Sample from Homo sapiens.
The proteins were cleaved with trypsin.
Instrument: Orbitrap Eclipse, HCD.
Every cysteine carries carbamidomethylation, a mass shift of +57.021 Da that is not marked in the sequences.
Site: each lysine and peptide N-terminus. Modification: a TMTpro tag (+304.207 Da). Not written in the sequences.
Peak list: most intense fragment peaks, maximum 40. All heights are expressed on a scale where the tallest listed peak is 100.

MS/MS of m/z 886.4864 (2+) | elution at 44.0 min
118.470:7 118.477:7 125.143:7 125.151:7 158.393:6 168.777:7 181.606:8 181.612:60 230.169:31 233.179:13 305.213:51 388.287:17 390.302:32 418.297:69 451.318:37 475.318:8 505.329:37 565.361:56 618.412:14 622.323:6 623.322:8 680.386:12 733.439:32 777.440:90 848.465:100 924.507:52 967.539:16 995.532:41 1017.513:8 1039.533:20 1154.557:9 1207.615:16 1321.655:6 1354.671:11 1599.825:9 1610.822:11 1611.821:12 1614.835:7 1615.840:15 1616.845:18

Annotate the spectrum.
whole tag (305.213); a1 (390.302); b1 (418.297); y1 (451.318); b2 (505.329); y2 (565.361); b3 (618.412); y3 (680.386); b4 (733.439); y4 (777.440); b5 (848.465); y5 (924.507); a6 (967.539); b6 (995.532); y6 (1039.533); y7 (1154.557); b8 (1207.615); b9 (1321.655); y9 (1354.671)

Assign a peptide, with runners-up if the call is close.
- LSLDDFPDNK, confident, 99%

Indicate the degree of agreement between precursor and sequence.
The expected m/z is 886.4897, making the error -3.8 ppm.

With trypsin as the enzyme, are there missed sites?
Missed sites: 0.